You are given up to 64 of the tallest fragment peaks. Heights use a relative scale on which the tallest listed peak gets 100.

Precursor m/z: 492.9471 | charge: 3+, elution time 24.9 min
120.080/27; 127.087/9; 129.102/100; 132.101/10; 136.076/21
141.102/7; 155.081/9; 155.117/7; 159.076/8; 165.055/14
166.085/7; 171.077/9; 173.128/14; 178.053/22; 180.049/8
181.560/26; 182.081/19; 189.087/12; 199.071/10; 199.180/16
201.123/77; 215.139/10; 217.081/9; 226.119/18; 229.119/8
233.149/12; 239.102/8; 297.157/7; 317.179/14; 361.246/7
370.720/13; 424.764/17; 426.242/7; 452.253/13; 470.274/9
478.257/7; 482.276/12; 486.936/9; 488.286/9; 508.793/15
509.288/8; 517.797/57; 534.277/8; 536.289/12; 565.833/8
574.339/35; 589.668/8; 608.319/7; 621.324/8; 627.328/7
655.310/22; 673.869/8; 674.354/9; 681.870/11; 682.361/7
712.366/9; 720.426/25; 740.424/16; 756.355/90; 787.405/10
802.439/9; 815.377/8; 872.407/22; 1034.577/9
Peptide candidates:
1. ESLIADKSGSKKTL, firm
Modifications: none | Error: -0.0 ppm | Intensity explained: 25% | Bonds covered: 9 of 13 | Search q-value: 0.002 | Precursor neutral mass: 1475.819 Da
Peak annotations: y1 = 132.101; a2 = 189.087; b2-H2O = 199.071; y2-H2O = 215.139; b2 = 217.081; y2 = 233.149; y3 = 361.246; y8++ = 424.764; y9++ = 482.276; precursor-H2O+++ = 486.936; y10-H2O++ = 508.793; y10-NH3++ = 509.288; y10++ = 517.797; y11-NH3++ = 565.833; y11++ = 574.339; y7 = 720.426; y10 = 1034.577

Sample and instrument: The origin of the sample is Homo sapiens. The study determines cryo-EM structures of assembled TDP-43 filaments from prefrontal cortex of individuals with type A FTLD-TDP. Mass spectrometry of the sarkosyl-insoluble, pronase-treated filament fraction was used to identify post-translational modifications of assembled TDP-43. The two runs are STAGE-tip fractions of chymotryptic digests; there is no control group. Digestion protease: chymotrypsin. Spectra were recorded on Orbitrap Eclipse using HCD fragmentation.